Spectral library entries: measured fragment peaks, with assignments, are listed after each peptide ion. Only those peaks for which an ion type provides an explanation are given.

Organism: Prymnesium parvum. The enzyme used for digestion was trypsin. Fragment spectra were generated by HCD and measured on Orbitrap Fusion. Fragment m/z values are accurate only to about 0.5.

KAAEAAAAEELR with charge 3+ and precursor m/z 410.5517
(158.1 27) = y1-NH3|(175.1 82) = y1|(200.1 10) = b2|(243.1 12) = a3|(271.2 43) = b3|
(288.3 95) = y2|(343.2 28) = b8²⁺|(382.2 18) = b4-H2O|(399.3 11) = y3-H2O|(400.2 23) = b4|
(417.3 63) = y3|(443.2 12) = a5|(471.2 68) = b5|(524.3 17) = b6-H2O|(528.3 27) = b11²⁺ or y4-H2O|
(542.4 62) = b6|(546.3 99) = y4|(613.4 32) = b7|(617.3 100) = y5|(688.4 48) = y6
Match confidence: confident, 99%